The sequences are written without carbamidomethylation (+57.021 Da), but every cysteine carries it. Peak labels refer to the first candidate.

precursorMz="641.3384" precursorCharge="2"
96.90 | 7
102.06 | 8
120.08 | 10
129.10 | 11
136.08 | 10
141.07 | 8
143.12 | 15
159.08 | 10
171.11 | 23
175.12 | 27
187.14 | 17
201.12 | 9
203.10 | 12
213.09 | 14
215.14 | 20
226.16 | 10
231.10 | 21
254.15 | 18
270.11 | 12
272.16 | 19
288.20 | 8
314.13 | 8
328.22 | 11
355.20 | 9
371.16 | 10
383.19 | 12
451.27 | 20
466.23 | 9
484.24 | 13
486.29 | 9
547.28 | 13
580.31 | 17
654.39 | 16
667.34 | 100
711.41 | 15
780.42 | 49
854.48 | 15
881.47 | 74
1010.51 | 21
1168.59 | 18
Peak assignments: none made
Best candidate: unassigned
Observed mass: 1280.662 Da

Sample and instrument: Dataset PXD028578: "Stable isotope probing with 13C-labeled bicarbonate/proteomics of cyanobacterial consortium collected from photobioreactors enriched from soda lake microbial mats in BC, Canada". Experimental condition: organism: cyanobacterial consortium (Candidatus Phormidium alkaliphilum with heterotrophic bacteria); material: cell pellet; treatment: 13C-bicarbonate (2% 13C); setting: stirred photobioreactor, 16:8 h light:dark. The digest was prepared with trypsin. For these measurements the instrument was Q Exactive and fragmentation was done by HCD.